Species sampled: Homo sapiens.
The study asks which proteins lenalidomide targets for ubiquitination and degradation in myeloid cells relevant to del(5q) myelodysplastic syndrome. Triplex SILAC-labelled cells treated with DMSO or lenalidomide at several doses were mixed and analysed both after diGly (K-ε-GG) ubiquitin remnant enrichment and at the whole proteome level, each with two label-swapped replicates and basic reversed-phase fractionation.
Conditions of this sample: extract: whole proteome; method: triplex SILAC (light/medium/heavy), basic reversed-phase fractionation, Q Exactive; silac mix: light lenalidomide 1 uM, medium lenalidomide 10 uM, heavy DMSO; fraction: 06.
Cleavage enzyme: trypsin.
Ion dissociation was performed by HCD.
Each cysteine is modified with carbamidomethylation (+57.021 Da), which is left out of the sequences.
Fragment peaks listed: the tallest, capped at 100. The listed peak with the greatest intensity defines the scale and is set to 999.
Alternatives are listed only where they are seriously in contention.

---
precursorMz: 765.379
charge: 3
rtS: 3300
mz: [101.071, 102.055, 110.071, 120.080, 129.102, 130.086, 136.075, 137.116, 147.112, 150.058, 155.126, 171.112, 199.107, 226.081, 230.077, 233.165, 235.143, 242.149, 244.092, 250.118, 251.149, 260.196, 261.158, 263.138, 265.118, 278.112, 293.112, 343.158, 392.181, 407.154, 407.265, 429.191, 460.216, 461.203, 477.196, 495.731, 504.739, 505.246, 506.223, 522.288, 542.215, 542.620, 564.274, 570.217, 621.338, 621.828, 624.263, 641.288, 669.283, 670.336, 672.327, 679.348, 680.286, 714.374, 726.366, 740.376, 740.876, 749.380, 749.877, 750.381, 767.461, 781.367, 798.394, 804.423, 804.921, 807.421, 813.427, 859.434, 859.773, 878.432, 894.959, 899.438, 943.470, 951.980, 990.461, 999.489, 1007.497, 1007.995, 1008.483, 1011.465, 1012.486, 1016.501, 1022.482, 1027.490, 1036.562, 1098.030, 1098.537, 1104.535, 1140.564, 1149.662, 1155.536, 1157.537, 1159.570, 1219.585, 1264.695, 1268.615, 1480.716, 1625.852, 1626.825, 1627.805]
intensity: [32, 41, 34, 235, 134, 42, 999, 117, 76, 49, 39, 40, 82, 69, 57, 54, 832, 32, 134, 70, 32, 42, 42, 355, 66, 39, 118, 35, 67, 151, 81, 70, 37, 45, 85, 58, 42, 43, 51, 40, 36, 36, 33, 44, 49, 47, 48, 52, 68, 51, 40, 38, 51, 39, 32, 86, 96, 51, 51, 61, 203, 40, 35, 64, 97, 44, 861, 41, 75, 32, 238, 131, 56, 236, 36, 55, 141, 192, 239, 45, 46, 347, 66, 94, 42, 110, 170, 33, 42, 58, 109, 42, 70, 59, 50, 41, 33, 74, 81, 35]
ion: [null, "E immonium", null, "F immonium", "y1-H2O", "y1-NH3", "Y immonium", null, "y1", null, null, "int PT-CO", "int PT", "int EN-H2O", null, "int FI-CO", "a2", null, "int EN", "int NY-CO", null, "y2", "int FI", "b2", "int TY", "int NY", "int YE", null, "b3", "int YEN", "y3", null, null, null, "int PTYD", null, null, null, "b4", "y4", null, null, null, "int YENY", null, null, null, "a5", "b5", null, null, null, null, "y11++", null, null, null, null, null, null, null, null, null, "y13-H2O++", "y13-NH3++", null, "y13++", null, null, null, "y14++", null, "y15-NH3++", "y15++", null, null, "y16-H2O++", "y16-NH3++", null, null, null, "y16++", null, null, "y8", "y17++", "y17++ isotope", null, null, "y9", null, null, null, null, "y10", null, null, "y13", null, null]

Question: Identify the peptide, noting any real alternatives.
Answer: VYENYPTYDLTERKDFIK (0.99)

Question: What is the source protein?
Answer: Protein DEK (DEK, P35659), residues 350 to 367.